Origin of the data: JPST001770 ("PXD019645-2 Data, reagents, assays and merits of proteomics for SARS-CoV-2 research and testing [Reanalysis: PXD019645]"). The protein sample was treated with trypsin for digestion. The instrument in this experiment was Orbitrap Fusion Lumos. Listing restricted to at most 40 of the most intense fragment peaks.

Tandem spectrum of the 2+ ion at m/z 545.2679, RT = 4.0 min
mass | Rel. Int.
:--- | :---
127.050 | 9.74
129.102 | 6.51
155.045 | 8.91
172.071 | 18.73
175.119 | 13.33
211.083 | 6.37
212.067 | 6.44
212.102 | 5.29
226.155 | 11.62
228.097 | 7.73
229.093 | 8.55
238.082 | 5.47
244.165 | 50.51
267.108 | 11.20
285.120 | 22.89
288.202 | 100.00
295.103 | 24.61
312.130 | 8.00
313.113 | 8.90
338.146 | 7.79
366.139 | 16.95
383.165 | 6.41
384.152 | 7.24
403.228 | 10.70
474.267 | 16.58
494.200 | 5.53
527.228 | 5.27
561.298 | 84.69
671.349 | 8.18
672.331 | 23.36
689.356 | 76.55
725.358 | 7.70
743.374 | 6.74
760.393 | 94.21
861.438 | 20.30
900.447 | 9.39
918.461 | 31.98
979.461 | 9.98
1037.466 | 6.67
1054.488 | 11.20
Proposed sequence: GNGTAQSADLR
P(correct): 99%
Lower-ranked matches: n/a
Molecular formula: C42H72N16O18; Calculated mass: 1088.5210 Da; Neutral mass: 1088.521 Da
Assignments:
175.12 y1
288.20 y2
403.23 y3
474.27 y4
561.30 y5
689.36 y6
760.39 y7
861.44 y8
918.46 y9
172.07 b2
229.09 b3
671.35 y6-H2O
672.33 y6-NH3
743.37 y7-NH3
900.45 y9-H2O
155.05 b2-NH3
211.08 b3-H2O
212.07 b3-NH3
312.13 b4-H2O
313.11 b4-NH3
383.17 b5-H2O
384.15 b5-NH3